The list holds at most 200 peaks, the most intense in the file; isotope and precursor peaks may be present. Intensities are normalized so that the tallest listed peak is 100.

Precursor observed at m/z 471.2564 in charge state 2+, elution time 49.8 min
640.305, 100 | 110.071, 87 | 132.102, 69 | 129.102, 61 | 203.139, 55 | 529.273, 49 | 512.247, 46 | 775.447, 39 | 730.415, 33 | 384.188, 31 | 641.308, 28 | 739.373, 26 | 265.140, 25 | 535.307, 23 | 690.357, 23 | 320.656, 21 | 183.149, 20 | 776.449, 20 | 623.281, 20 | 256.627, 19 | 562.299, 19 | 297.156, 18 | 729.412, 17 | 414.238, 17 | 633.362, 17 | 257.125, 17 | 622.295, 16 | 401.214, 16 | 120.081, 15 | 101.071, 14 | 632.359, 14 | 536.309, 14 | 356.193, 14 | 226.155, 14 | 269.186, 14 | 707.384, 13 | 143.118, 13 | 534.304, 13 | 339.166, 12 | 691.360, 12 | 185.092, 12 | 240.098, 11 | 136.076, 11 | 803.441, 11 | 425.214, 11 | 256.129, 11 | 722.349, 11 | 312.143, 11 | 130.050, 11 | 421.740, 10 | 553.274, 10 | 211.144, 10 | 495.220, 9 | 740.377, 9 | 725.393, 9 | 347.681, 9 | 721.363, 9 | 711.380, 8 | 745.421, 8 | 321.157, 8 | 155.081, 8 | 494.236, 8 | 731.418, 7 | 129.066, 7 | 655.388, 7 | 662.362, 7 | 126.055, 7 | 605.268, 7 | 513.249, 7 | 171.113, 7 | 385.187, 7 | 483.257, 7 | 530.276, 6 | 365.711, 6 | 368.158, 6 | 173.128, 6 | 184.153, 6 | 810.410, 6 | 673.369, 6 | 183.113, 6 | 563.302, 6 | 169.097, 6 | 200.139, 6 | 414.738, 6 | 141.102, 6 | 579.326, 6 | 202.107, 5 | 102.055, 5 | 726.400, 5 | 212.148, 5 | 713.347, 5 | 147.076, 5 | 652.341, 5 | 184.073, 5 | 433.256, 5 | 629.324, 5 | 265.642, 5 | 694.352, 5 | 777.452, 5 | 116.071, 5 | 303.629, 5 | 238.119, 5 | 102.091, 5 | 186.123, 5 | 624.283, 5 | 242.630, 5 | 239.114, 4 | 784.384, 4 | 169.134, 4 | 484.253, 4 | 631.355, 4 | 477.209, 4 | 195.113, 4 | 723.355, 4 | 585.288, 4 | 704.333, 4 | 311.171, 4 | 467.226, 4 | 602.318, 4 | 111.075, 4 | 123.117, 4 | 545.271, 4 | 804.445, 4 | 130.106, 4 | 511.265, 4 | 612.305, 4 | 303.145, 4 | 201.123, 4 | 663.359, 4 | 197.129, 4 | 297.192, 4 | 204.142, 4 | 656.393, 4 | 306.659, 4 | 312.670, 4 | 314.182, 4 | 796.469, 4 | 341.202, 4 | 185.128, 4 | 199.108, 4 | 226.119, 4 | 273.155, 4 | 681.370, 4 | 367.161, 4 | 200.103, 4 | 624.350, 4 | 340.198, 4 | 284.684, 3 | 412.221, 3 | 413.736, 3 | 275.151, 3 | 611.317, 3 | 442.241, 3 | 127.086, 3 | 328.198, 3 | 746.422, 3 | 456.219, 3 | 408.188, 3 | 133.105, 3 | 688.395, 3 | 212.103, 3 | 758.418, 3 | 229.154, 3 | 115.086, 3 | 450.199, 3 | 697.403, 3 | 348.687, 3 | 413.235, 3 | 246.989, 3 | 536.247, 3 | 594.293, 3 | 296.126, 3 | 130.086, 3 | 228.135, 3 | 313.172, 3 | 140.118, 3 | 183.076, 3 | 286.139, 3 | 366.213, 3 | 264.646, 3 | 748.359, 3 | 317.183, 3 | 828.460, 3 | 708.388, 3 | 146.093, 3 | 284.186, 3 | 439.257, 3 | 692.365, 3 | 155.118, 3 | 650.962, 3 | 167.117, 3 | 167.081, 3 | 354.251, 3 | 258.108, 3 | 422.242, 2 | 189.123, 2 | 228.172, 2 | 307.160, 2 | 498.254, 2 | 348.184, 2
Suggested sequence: SPAQQQVAL
Confidence in the match: 99%
Lower-ranked matches: none close
Formula: C40H68N12O14
Precursor mass error: +0.5 ppm
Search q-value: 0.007
From protein: Myomegalin (PDE4DIP, Q5VU43)
Residues: 333-341
Organism: Homo sapiens
Neutral mass: 940.498 Da
Peak labels:
ion	m/z
imm. Q	101.071
y1+	132.102
y1+ isotope	133.105
b2-H2O+	167.081
b2+	185.092
y2-H2O+	185.128
y2+	203.139
y2+ isotope	204.142
a3+	228.135
b3-H2O+	238.119
b3+	256.129
int(PAQ)	297.156
a4+	356.193
b4-NH3+	367.161
b4+	384.188
y4-NH3+	413.235
int(PAQQ)	425.214
int(AQQQ)	456.219
a5+	484.253
b5-H2O+	494.236
b5-NH3+	495.220
b5+	512.247
b5+ isotope	513.249
int(PAQQQ)	553.274
b6-H2O+	622.295
b6-NH3+	623.281
b6-NH3+ isotope	624.283
b6+	640.305
b6+ isotope	641.308
int(PAQQQV)	652.341
a7+	711.380
b7-H2O+	721.363
b7-NH3+	722.349
b7-NH3+ isotope	723.355
b7+	739.373
b7+ isotope	740.377
b8+	810.410

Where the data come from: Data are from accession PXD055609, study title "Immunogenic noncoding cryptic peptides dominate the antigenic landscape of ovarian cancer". The sample originates from Homo sapiens. Sample conditions: clinical group: metastatic ovarian cancer; extract: HLA class I immunopeptidome. Which protease was used? None; the peptides were measured undigested. Data were collected with HCD fragmentation on Orbitrap Eclipse.